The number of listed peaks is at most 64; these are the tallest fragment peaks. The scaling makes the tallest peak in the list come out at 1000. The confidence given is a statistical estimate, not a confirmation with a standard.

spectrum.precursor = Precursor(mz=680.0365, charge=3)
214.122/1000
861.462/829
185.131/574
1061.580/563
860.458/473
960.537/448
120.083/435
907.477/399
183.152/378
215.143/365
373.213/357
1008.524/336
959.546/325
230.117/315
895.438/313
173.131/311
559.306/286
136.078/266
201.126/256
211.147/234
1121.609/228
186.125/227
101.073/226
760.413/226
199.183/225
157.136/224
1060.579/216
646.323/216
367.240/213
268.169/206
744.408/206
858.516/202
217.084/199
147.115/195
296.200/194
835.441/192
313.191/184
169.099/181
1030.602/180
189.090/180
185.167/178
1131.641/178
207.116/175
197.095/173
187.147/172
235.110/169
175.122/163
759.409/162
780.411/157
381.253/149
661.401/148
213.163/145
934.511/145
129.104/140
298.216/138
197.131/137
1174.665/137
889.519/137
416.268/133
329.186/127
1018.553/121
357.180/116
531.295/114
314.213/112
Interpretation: VNVFTNELLLDAQAHPEK
Confidence in the match: probable
Lower-ranked matches: nothing close
Formula: C91H144N24O29
Calculated mass: 2037.0531 Da
Error: +16.9 ppm
Cleavages seen: 8 of 17
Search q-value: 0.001
Peptide ends: one end was not made by the enzyme
Peaks accounted for: imm. Q = 101.073 | imm. F = 120.083 | y1-18 = 129.104 | y1 = 147.115 | a2 = 186.125 | b2-17 = 197.095 | b2 = 214.122 | b3 = 313.191 | int(NEL) = 357.180 | y3 = 373.213 | y7 = 780.411 | y8 = 895.438 | y9 = 1008.524 | y10 = 1121.609

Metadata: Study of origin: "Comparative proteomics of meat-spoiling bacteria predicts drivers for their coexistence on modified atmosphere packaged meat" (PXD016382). Sample details: material: bacterial cells; medium: meat simulation medium; time: exponential growth phase. Proteins were digested with trypsin. Spectra were recorded on Q Exactive HF-X using HCD fragmentation.